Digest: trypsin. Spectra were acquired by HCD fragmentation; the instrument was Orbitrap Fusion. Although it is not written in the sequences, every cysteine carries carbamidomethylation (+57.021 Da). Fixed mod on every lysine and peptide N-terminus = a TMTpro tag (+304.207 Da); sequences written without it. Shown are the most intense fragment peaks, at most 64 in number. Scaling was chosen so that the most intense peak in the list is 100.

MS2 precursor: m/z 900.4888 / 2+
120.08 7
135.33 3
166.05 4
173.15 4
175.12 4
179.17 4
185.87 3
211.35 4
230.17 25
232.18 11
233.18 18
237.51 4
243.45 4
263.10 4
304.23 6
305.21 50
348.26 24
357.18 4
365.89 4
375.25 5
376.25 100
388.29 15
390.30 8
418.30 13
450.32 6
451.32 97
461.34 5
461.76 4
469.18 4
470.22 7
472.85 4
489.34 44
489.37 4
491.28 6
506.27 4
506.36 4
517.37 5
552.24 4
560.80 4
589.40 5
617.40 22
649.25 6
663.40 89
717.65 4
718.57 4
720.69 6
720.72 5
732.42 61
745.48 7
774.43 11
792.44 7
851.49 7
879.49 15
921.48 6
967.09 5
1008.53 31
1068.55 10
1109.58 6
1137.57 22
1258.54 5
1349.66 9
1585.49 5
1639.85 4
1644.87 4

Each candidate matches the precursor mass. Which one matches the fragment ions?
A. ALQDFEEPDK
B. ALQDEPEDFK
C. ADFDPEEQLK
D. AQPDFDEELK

It is A, ALQDFEEPDK. Totals of matched b and y ions: 13 for A, 7 for B, 4 for C and 3 for D.

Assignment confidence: 99%
Marked peaks: y1 +K at 451.32; y3 +PD at 663.40; y4 +E at 792.44; y5 +E at 921.48; y6 +F at 1068.55; b1 +A at 376.25; b2 +L at 489.34; b3 +Q at 617.40; b4 +D at 732.42; b5 +F at 879.49; b6 +E at 1008.53; b7 +E at 1137.57; b9 +PD at 1349.66; y4-H2O at 774.43; a1 at 348.26; a2 at 461.34; a3 at 589.40; a5 at 851.49; a7 at 1109.58; int. DF at 263.10; int. LQD at 357.18; imm F at 120.08; tag ion at 305.21